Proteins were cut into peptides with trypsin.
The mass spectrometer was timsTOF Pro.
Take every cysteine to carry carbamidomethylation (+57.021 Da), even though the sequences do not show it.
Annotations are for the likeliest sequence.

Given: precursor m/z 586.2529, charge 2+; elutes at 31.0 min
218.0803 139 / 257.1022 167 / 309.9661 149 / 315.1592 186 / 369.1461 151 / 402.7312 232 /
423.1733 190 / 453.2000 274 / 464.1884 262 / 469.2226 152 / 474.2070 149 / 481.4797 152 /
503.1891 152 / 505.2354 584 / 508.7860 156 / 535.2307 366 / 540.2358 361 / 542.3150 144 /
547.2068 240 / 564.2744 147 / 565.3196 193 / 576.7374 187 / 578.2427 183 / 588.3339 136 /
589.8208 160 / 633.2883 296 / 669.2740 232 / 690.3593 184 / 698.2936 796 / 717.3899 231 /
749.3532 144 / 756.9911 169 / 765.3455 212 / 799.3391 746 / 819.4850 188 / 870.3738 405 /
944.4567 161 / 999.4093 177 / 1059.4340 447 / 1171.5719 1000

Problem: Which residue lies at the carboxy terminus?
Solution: Arginine, i.e. R.

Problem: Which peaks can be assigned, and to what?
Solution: 464.19: y3, 535.23: y4, 698.29: y5, 799.34: y6, 870.37: y7, 999.41: y8

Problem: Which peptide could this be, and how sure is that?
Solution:
1. TAEATYACER - firm

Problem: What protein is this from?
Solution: DNA-directed RNA polymerase II subunit rpb4 (rpb4, O74825), residues 70 to 79.

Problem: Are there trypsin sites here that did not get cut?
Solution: None were missed.